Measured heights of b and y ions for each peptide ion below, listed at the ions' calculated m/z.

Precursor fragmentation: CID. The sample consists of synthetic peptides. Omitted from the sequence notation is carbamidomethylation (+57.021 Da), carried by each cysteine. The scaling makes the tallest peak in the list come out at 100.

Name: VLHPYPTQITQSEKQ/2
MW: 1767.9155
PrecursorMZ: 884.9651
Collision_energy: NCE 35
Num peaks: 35
275.171 2 y2
350.219 40 b3
404.214 2 y3
417.222 1 y7²⁺
447.271 1 b4
491.246 5 y4
525.293 1 b9²⁺
575.816 1 b10²⁺
580.301 3 y10²⁺
610.335 11 b5
619.305 4 y5
661.833 2 y11²⁺
683.362 2 b12²⁺
707.388 1 b6
710.359 24 y12²⁺
720.352 12 y6
747.883 9 b13²⁺
778.889 80 y13²⁺
808.435 3 b7
811.930 34 b14²⁺
833.436 5 y7
835.431 6 y14²⁺
936.494 4 b8
961.495 1 y8
1049.578 14 b9
1062.543 2 y9
1150.625 4 b10
1159.595 27 y10
1278.684 12 b11
1322.659 10 y11
1365.716 6 b12
1419.711 100 y12
1494.759 18 b13
1556.770 1 y13
1622.854 3 b14

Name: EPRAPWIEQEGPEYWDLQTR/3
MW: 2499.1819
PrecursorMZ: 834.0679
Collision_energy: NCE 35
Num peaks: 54
259.158 1 y4²⁺
276.150 8 b5²⁺
276.167 8 y2
316.672 1 y5²⁺
369.190 8 b6²⁺
383.204 2 b3
404.225 17 y3
409.711 3 y6²⁺
425.732 1 b7²⁺
454.241 3 b4
490.253 2 b8²⁺
491.243 4 y7²⁺
517.309 24 y4
551.294 1 b5
604.291 49 y9²⁺
618.804 16 b10²⁺
632.336 100 y5
632.801 100 y10²⁺
647.315 14 b11²⁺
695.841 2 b12²⁺
697.323 19 y11²⁺
737.373 8 b6
760.362 18 b13²⁺
761.352 15 y12²⁺
818.416 42 y6
841.894 54 b14²⁺
850.457 26 b7
882.415 10 y14²⁺
934.934 47 b15²⁺
975.455 1 y15²⁺
979.500 15 b8
981.479 46 y7
992.447 12 b16²⁺
1023.981 8 y16²⁺
1048.989 30 b17²⁺
1059.500 5 y17²⁺
1107.558 12 b9
1110.521 6 y8
1113.019 28 b18²⁺
1137.551 4 y18²⁺
1163.542 9 b19²⁺
1186.077 1 y19²⁺
1207.574 48 y9
1236.601 20 b10
1264.596 53 y10
1293.622 23 b11
1390.675 1 b12
1393.638 12 y11
1519.718 1 b13
1521.697 3 y12
1650.740 1 y13
1682.781 1 b14
1763.823 1 y14
1949.903 1 y15

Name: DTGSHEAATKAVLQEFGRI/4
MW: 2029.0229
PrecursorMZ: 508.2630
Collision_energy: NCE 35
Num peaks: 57
173.116 1 y3²⁺
217.082 29 b2
246.650 17 y4²⁺
249.601 4 b5²⁺
274.103 1 b3
288.203 3 y2
311.171 3 y5²⁺
333.489 1 b10³⁺
345.224 56 y3
349.641 2 b7²⁺
357.168 3 b11³⁺
361.135 1 b4
375.201 8 y6²⁺
385.159 6 b8²⁺
387.564 2 y10³⁺
390.191 1 b12³⁺
421.247 2 y11³⁺
427.886 4 b13³⁺
431.743 4 y7²⁺
435.683 4 b9²⁺
468.605 1 y13³⁺
481.277 5 y8²⁺
492.293 100 y4
498.194 2 b5
499.731 41 b10²⁺
511.619 1 y14³⁺
516.795 2 y9²⁺
535.249 2 b11²⁺
557.306 5 y15³⁺
562.609 14 b16³⁺
580.843 5 y10²⁺
584.783 12 b12²⁺
586.316 8 y16³⁺
621.336 84 y5
631.367 12 y11²⁺
633.650 16 b18³⁺
641.325 44 b13²⁺
666.885 12 y12²⁺
698.274 3 b7
702.404 7 y13²⁺
705.355 30 b14²⁺
749.394 5 y6
766.925 2 y14²⁺
769.876 50 b15²⁺
835.455 1 y15²⁺
843.410 1 b16²⁺
862.478 1 y7
870.359 7 b9
907.481 1 y17²⁺
961.547 1 y8
998.454 1 b10
1032.584 1 y9
1069.491 1 b11
1160.679 1 y10
1168.559 1 b12
1261.726 1 y11
1281.643 1 b13

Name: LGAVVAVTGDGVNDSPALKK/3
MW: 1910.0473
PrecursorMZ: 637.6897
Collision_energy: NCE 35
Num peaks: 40
230.168 1 y4²⁺
242.150 6 b3
275.208 1 y2
278.694 1 y5²⁺
322.211 1 y6²⁺
341.218 10 b4
379.724 1 y7²⁺
388.292 1 y3
436.745 1 y8²⁺
440.287 8 b5
459.329 1 y4
486.280 1 y9²⁺
511.324 6 b6
514.790 2 y10²⁺
556.382 1 y5
572.304 1 y11²⁺
600.815 13 y12²⁺
610.392 4 b7
643.414 2 y6
651.338 13 y13²⁺
700.873 17 y14²⁺
711.440 3 b8
736.391 69 y15²⁺
758.441 1 y7
768.461 1 b9
785.925 100 y16²⁺
835.460 23 y17²⁺
870.978 21 y18²⁺
872.484 1 y8
882.978 1 b19²⁺
883.488 1 b10
899.489 20 y19²⁺
940.510 1 b11
1028.573 1 y10
1039.578 1 b12
1143.600 1 y11
1200.622 1 y12
1268.648 1 b14
1301.670 1 y13
1636.854 1 b18

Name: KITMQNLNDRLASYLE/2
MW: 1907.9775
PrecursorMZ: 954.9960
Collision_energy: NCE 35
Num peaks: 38
343.234 1 b3
424.208 1 y3
472.255 1 b8²⁺
474.274 2 b4
511.240 2 y4
582.277 1 y5
597.312 1 y10²⁺
602.333 3 b5
607.819 2 b10²⁺
654.333 1 y11²⁺
664.361 4 b11²⁺
695.361 5 y6
699.880 11 b12²⁺
716.376 4 b6
718.362 1 y12²⁺
743.396 16 b13²⁺
824.927 47 b14²⁺
829.460 6 b7
834.406 2 y14²⁺
851.462 35 y7
881.469 100 b15²⁺
890.949 8 y15²⁺
943.503 1 b8
966.489 5 y8
1058.530 21 b9
1080.532 16 y9
1193.616 9 y10
1214.631 5 b10
1307.659 16 y11
1327.715 6 b11
1398.752 10 b12
1435.718 7 y12
1485.784 2 b13
1566.758 6 y13
1648.848 1 b14
1667.806 13 y14
1761.932 1 b15
1780.890 2 y15